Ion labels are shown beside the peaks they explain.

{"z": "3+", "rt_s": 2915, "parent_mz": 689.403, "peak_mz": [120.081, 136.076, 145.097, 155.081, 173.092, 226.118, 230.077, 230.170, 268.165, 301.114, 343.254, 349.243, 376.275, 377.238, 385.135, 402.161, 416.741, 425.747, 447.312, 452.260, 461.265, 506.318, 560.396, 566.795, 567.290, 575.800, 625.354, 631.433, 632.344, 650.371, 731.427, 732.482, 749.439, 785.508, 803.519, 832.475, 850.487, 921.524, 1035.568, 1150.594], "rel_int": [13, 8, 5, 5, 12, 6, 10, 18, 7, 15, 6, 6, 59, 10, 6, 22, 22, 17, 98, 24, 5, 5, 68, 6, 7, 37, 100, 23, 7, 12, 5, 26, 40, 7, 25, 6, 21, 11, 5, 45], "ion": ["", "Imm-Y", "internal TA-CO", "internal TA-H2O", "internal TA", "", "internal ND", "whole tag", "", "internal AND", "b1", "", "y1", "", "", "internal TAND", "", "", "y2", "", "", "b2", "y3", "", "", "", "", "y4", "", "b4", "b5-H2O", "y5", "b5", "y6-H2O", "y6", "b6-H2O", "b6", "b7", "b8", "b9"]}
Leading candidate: (tmt)-LYGSVTANDIATAIAK(tmt)
Estimated confidence: 99%
Modifications: a TMT 6/10/11-plex tag on the N-terminus and a TMT 6/10/11-plex tag on K16
Calculated mass: 2065.1825 Da
Explained intensity: 67%
Bond coverage: 14 of 15
From protein: Large ribosomal subunit protein bL9 (rplI, A0ABX6NK14)
Residues: 89-104
Measured neutral mass: 2065.187 Da

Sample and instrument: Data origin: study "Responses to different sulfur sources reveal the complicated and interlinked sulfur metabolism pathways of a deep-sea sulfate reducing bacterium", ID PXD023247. This one is from Oceanidesulfovibrio marinus. Conditions of this sample: run type: fraction series; strain: CS1; material: cells. Cleavage enzyme: trypsin. How were the spectra acquired? On Q Exactive Plus, using HCD.